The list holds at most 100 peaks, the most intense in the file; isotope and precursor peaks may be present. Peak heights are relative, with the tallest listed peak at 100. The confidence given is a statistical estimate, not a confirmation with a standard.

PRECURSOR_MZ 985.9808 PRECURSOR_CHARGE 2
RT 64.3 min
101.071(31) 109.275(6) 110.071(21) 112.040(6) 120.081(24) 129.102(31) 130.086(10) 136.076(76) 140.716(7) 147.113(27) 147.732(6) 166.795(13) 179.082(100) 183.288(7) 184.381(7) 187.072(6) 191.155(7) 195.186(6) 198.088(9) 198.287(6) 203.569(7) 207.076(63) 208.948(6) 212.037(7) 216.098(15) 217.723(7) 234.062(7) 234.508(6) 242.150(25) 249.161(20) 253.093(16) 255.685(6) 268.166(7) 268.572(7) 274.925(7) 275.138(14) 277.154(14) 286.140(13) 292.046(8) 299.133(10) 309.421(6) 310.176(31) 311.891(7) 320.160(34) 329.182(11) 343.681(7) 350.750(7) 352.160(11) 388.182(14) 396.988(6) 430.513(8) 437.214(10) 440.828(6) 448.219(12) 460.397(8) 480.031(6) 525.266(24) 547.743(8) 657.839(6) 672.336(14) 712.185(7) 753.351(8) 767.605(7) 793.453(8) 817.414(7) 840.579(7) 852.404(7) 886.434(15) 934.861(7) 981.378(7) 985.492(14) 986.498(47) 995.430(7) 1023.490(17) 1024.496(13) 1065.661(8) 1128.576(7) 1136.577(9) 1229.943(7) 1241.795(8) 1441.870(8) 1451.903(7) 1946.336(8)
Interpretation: [Carbamyl]-YLQSTQAIHDVFSQYK
Estimated confidence: almost certain
Also possible: nothing close
Elemental formula: C89H131N23O28
Monoisotopic mass: 1969.9534 Da
Error: -3.2 ppm
Explained intensity: 58%
Source protein: Actin-histidine N-methyltransferase (SETD3, Q86TU7)
Stretches of unproven order: S4-A7, D10-V11, S13-Q14
Marked peaks: 101.071 -> imm. Q, 110.071 -> imm. H, 120.081 -> imm. F, 129.102 -> y1-H2O, 130.086 -> y1-NH3, 136.076 -> imm. Y, 147.113 -> y1, 179.082 -> a1, 198.088 -> int(QS-H2O), 207.076 -> b1, 216.098 -> int(QS), 242.150 -> int(LQ), 253.093 -> int(HD), 310.176 -> y2, 320.160 -> b2, 329.182 -> int(LQS), 352.160 -> int(HDV), 388.182 -> int(STQA), 437.214 -> int(AIHD), 448.219 -> b3, 525.266 -> y4, 672.336 -> y5, 886.434 -> y7, 1023.490 -> y8, 1024.496 -> y8 13C, 1136.577 -> y9

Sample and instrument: The sample originates from Homo sapiens. Conditions of this sample: clinical group: histologically normal; time: adult; material: monocytes; extract: basic reversed-phase peptide fractionation; method: basic reversed-phase fractionation, LTQ Orbitrap Velos; fraction: 14. The peptides come from proteins digested with trypsin. Peptide fragmentation: HCD.